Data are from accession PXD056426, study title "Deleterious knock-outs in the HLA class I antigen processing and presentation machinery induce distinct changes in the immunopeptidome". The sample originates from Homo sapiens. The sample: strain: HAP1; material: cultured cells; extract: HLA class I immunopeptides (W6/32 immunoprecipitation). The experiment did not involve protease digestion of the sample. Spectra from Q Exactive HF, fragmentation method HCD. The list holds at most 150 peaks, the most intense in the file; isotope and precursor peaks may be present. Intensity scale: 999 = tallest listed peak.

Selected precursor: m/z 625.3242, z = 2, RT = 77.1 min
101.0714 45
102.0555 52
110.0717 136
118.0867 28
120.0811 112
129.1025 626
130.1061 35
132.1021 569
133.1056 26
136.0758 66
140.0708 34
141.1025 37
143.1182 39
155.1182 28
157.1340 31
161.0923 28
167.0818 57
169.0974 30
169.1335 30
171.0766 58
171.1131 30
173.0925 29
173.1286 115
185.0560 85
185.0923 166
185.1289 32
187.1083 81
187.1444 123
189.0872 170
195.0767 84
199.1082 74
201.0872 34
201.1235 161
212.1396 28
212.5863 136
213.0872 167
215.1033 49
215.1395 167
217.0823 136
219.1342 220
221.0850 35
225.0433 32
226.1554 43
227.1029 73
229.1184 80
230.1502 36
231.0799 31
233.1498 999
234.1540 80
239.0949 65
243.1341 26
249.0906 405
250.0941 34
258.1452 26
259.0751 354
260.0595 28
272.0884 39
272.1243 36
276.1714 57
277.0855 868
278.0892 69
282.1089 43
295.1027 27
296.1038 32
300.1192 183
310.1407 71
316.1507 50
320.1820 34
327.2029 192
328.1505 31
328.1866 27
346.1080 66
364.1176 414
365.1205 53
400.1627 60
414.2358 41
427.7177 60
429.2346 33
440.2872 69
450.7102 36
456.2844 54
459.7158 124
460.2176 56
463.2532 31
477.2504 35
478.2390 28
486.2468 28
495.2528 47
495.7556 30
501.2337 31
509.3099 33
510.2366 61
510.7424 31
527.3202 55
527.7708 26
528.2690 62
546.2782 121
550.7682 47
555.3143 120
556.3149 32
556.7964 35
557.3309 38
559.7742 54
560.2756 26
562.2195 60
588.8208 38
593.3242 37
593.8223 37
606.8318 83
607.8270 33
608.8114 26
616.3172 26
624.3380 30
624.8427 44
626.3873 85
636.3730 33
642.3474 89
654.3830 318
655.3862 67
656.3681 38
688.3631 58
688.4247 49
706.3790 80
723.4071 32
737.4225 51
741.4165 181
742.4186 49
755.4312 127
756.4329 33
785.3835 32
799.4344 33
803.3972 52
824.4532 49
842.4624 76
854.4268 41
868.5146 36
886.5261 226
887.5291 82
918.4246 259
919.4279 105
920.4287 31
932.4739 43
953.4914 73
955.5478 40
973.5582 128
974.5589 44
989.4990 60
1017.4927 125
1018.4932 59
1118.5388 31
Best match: M[+15.9949]ESPTKLDVTL - high
PTMs: oxidation on M1
Calculated monoisotopic mass: 1248.6272 Da
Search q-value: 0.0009
Measured neutral mass: 1248.634 Da
Residues whose order the peaks leave open: M1-E2, P4-T5, K6-L7
Matched peaks: Imm-E = 102.0555; y1 = 132.1021; y1 isotope = 133.1056; SP-H2O internal = 167.0818; PT-CO internal = 171.1131; VT-CO internal = 173.1286; SP internal = 185.0923; DV-CO internal = 187.1083; ES-CO internal = 189.0872; PT internal = 199.1082; VT internal = 201.1235; TK-H2O internal = 212.1396; b2-CH4SO = 213.0872; DV internal = 215.1033; y2-H2O = 215.1395; ES internal = 217.0823; LD internal = 229.1184; TK internal = 230.1502; y2 = 233.1498; y2 isotope = 234.1540; a2 = 249.0906; a2 isotope = 250.0941; b2-H2O = 259.0751; b2 = 277.0855; b2 isotope = 278.0892; b3-CH4SO = 300.1192; DVT internal = 316.1507; PTK internal = 327.2029; LDV internal = 328.1866; b3-H2O = 346.1080; b3 = 364.1176; b3 isotope = 365.1205; SPTK internal = 414.2358; y4-H2O = 429.2346; PTKL internal = 440.2872; b8-H2O++ = 450.7102; KLDV internal = 456.2844; b8++ = 459.7158; b8++ isotope = 460.2176; b10-H2O++ = 550.7682; PTKLD internal = 555.3143; PTKLD internal isotope = 556.3149; b10++ = 559.7742; b10++ isotope = 560.2756; b5 = 562.2195; prec-CH4SO++ = 593.3242; prec-CH4SO++ isotope = 593.8223; prec-H2O++ = 616.3172; PTKLDV internal = 654.3830; PTKLDV internal isotope = 655.3862; y6 = 688.4247; b7-H2O = 785.3835; b7 = 803.3972; b8-CH4SO = 854.4268; y8-H2O = 868.5146; y8 = 886.5261; y8 isotope = 887.5291; b8 = 918.4246; b8 isotope = 919.4279; b8 2nd isotope = 920.4287; b9-CH4SO = 953.4914; y9-H2O = 955.5478; y9 = 973.5582; y9 isotope = 974.5589; a9 = 989.4990; b9 = 1017.4927; b9 isotope = 1018.4932; b10 = 1118.5388